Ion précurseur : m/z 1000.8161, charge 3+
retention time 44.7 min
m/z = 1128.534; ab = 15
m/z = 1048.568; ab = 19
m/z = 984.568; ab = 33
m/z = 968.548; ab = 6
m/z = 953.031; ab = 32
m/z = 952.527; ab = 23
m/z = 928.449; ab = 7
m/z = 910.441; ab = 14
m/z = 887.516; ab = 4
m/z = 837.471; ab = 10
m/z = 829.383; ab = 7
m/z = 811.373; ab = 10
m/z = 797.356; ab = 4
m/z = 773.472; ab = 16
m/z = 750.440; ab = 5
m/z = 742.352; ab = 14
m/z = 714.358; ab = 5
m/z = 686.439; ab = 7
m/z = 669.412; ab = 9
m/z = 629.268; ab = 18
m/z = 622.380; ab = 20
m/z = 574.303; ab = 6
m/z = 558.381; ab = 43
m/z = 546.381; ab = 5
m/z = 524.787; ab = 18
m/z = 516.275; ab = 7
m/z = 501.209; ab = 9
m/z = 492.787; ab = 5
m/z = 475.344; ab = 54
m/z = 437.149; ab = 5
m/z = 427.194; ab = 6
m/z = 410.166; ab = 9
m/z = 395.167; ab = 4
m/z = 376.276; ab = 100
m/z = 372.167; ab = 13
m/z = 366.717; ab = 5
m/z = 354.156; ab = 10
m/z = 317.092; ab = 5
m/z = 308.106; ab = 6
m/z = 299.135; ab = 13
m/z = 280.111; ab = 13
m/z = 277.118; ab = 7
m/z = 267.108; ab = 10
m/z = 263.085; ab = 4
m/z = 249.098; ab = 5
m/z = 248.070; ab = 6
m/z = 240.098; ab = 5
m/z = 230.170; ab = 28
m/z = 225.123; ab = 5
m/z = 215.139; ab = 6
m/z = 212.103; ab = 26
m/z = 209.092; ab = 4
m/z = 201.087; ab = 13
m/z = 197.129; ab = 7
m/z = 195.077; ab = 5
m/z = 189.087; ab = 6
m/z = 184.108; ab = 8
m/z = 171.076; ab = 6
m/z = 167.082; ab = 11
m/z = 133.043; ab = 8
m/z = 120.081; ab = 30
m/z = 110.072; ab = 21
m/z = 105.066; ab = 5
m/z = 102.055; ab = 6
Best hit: AYHEQLSVAEITSSC[Carbamidomethyl]FEPNSQM[Oxidation]VK[TMT6plex]
P(correct): 0.99
PTMs: carbamidomethylation on C15, oxidation on M22 and a TMT 6/10/11-plex tag on K24 | Chemical formula: C126[13C]4H203N32[15N]O44S2 | Calculated monoisotopic mass: 2999.4208 Da | Intensity explained: 83% | Bond coverage: 13 of 23 | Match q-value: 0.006 | From protein: Tubulin alpha-8 chain (Tuba8, Q9JJZ2) | Residues: 281-304
Fragment ions:
ion	m/z
y1	376.276
y2	475.344
y3	622.380
y4	750.440
y5	837.471
y7	1048.568
y7++	524.787
b3	372.167
b4	501.209
b5	629.268
b6	742.352
b7	829.383
b8	928.449
b10	1128.534
y3-CH4SO	558.381
y4-CH4SO	686.439
y5-CH4SO	773.472
y6-CH4SO	887.516
y7-CH4SO	984.568
y7-CH4SO++	492.787
y7-NH3++	516.275
b3-H2O	354.156
b7-H2O	811.373
b8-H2O	910.441
a6	714.358
int(TS-H2O)	171.076
int(PN-CO)	184.108
int(TS)	189.087
int(IT-H2O)	197.129
int(AE)	201.087
int(PN)	212.103
int(IT)	215.139
int(SC[Carbamidomethyl])	248.070
int(HE-H2O)	249.098
int(HE)	267.108
int(FE)	277.118
int(C[Carbamidomethyl]F-CO)	280.111
int(PNS)	299.135
int(C[Carbamidomethyl]F)	308.106
int(HEQ)	395.167
int(PNSQ)	427.194
int(C[Carbamidomethyl]FE)	437.149
imm. E	102.055
imm. H	110.072
imm. F	120.081
imm. C(cam)	133.043
cleaved tag	230.170

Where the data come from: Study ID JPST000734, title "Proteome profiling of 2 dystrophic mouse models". Organism: Mus musculus. The sample: strain: C57BL/6 background; material: tibialis anterior muscle; health: mixed: healthy and Duchenne muscular dystrophy models; multiplexed genotypes: wild type, mdx, mdx52 (3 mice each); fraction: IEF fraction 66. enzyme=trypsin. Measured on Q Exactive (HCD).